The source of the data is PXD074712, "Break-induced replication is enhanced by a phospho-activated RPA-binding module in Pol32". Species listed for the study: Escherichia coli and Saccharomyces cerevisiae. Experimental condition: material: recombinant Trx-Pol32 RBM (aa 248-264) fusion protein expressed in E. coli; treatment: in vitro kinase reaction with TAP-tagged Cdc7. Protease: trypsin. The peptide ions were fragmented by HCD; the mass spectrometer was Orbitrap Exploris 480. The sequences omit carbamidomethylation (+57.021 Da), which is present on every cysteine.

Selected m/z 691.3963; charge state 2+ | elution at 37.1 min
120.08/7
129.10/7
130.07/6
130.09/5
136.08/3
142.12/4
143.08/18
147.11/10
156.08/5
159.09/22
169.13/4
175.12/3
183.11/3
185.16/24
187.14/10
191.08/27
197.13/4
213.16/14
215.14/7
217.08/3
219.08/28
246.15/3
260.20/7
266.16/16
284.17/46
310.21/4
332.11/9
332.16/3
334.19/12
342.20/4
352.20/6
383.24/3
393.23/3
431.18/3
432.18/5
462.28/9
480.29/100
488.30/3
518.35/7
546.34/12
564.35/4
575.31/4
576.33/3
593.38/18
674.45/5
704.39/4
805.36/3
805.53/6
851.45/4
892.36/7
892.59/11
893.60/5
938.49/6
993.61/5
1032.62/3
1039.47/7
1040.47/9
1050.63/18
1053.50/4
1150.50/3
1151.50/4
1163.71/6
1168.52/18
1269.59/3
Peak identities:
480.29 → y4
284.17 → y2
219.08 → b2
191.08 → a2
185.16 → LV-CO internal
1050.63 → y10
593.38 → y5
266.16 → y2-H2O
213.16 → LV internal
334.19 → PVH internal
147.11 → y1
462.28 → y4-H2O
129.10 → y1-H2O
805.53 → y7
1163.71 → y11
993.61 → y9
130.09 → y1-NH3
310.21 → VLP internal
169.13 → PV-CO internal
197.13 → PV internal
1032.62 → y10-H2O
332.16 → b3
383.24 → y3
488.30 → y9-H2O 2+
Likeliest peptide: SMLGTSLVLPVHK
Match confidence: confident
Modified residues: none; Explained intensity: 60%; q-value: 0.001; Protein match: UPF0047 protein YjbQ (yjbQ, P0AF49); Protein positions: 94-106; Species: Escherichia coli; Specificity: one end was not made by the enzyme; Order not fixed by the main ion series: S1-M2, T5-S6, L7-V8